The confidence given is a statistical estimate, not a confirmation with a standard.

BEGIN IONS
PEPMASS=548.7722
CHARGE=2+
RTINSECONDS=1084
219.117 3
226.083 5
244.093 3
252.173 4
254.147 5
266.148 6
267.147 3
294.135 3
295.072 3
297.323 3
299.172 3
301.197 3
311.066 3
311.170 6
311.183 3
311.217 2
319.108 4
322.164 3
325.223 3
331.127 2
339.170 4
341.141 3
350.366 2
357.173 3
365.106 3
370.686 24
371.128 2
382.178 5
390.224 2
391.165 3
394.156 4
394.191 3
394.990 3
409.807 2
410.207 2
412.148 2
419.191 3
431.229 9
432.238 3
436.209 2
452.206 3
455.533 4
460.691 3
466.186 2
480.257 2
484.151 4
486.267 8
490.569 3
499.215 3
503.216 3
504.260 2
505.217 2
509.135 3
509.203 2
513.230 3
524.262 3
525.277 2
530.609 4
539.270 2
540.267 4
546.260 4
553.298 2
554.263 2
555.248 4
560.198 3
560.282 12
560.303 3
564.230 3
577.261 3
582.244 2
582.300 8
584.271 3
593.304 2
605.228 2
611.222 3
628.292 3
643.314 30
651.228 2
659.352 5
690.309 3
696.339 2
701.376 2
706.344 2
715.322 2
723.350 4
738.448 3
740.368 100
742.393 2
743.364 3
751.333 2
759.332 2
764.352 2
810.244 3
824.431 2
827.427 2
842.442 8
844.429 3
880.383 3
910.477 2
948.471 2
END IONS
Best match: [Carbamidomethyl]-EGIPPDQQR (50%); alternatively E[Carbamidomethyl]GIPPDQQR (30%)
Positional isomers that this scan does not fully resolve.
Neutral mass: 1095.530 Da
Annotated peaks (first sequence):
m/z 226.083: b2-H2O
m/z 244.093: b2
m/z 322.164: y5²⁺
m/z 339.170: b3-H2O
m/z 357.173: b3
m/z 370.686: y6²⁺
m/z 431.229: y3
m/z 540.267: parent-NH3²⁺
m/z 546.260: y4
m/z 643.314: y5
m/z 723.350: y6-NH3
m/z 740.368: y6
m/z 910.477: y8

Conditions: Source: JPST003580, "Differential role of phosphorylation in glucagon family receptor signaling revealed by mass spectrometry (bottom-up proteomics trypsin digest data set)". This sample is of Homo sapiens origin. Conditions of this sample: strain: FreeStyle 293-F; material: cells; treatment: glucagon (1-29); dose: 1 µM; time: 10 min. Peptides were generated by digestion with trypsin.